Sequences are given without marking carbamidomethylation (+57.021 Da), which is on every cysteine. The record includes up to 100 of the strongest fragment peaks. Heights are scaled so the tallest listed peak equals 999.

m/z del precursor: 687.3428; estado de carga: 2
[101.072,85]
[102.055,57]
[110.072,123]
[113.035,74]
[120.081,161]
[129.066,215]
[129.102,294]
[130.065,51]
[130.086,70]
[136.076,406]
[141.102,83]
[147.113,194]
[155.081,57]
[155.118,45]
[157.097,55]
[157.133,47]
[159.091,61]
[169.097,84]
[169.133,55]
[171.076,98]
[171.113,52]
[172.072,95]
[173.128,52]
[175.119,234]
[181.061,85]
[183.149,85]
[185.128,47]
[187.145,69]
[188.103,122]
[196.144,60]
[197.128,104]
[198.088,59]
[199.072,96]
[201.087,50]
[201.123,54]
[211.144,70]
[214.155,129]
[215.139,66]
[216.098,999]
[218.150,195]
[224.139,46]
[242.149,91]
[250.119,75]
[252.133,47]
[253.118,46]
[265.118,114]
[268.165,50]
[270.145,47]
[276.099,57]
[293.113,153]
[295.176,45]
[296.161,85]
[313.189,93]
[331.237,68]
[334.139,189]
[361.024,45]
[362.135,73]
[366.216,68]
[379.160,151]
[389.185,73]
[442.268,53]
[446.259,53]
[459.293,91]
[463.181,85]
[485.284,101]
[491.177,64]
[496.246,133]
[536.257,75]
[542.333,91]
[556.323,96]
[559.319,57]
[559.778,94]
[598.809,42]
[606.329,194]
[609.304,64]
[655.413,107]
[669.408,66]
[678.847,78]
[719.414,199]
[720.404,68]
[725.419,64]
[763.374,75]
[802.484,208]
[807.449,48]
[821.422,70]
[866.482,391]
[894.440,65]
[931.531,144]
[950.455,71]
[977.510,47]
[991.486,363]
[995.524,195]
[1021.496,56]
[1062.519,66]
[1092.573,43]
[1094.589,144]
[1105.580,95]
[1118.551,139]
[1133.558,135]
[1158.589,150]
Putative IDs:
#1 TNYEFLM[Oxidation]QIAK, 99%
Chemical formula: C62H96N14O19S
Mass error: +1.0 ppm
Explained intensity: 49%
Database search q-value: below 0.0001
Protein's organism: Frankia alni
Peak identities:
* 101.072 = imm(Q)
* 102.055 = imm(E)
* 120.081 = imm(F)
* 129.102 = y1-H2O
* 130.086 = y1-NH3
* 136.076 = imm(Y)
* 147.113 = y1
* 188.103 = a2
* 198.088 = b2-H2O
* 199.072 = b2-NH3
* 201.123 = y2-NH3
* 216.098 = b2
* 218.150 = y2
* 313.189 = int(QIA)
* 331.237 = y3
* 362.135 = b3-NH3
* 379.160 = b3
* 389.185 = int(LM[Oxidation]Q)
* 442.268 = y4-NH3
* 459.293 = y4
* 491.177 = b4-NH3
* 536.257 = int(FLM[Oxidation]Q)
* 542.333 = y5-CH4SO
* 606.329 = y5
* 655.413 = y6-CH4SO
* 719.414 = y6
* 802.484 = y7-CH4SO
* 866.482 = y7
* 931.531 = y8-CH4SO
* 977.510 = y8-H2O
* 995.524 = y8
* 1094.589 = y9-CH4SO
* 1158.589 = y9
Another precursor seems to contribute: GVVPAEFDAEIAR/2 at m/z 687.36, with b2 157.097, y1 175.119, y5 559.319, y7 821.422, y8 950.455, y9 1021.496, y10 1118.551

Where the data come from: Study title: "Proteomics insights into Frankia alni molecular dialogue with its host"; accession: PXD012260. The sample was prepared from Frankia alni ACN14a. Recorded for this sample: strain: ACN14a. Proteolysis: trypsin. Spectra were acquired on Q Exactive.